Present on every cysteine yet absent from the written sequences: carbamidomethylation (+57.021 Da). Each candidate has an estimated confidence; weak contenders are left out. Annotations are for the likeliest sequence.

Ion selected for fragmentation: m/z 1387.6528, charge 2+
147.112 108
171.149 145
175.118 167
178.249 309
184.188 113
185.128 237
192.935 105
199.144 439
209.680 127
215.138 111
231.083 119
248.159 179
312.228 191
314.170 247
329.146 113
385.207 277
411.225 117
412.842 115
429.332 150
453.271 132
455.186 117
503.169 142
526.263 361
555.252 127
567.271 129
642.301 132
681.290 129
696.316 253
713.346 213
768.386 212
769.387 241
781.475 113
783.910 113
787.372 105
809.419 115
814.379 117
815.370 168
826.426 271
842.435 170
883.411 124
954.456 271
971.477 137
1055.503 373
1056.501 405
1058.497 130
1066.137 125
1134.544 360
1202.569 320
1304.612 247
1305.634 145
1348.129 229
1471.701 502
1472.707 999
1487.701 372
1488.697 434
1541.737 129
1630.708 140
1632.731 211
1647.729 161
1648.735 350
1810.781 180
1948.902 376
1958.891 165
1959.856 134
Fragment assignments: no assignments
Proposed sequence: not identified
Precursor neutral mass: 2773.291 Da

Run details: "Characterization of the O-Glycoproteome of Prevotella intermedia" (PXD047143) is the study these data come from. Sample: Prevotella intermedia ATCC 25611 = DSM 20706. Conditions of this sample: strain: ATCC 25611. Protease used: trypsin. Tandem mass spectra were obtained on Orbitrap Fusion Lumos.